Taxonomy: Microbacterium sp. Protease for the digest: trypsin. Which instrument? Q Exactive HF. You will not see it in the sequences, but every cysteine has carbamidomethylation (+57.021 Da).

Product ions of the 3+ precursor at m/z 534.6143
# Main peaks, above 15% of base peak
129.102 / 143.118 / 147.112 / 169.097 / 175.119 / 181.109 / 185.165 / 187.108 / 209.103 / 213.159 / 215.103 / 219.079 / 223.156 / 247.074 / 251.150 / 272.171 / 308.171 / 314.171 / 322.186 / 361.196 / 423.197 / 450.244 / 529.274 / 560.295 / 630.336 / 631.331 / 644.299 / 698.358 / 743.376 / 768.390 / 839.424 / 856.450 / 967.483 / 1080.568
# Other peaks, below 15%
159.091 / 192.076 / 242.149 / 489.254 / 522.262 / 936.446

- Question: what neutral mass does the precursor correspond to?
  1600.821 Da. Working: subtract the proton mass 1.00728 from the m/z, then multiply by 3.

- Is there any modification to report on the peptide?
  Negative.

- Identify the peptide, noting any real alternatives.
  VDVAHLQAHAAQWR
Confidence: high, 99%
Close rivals: none in contention

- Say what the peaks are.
  imm W = 159.091 | y1 = 175.119 | internal AH-CO = 181.109 | a2 = 187.108 | internal AH = 209.103 | b2 = 215.103 | internal HL-CO = 223.156 | internal LQ = 242.149 | internal HL = 251.150 | internal VAH = 308.171 | b3 = 314.171 | internal AHL = 322.186 | y2 = 361.196 | internal DVAH = 423.197 | internal AHLQ = 450.244 | y3 = 489.254 | b5 = 522.262 | y4 = 560.295 | y5 = 631.331 | y13-NH3++ = 743.376 | y6 = 768.390 | y7 = 839.424 | y8 = 967.483 | y9 = 1080.568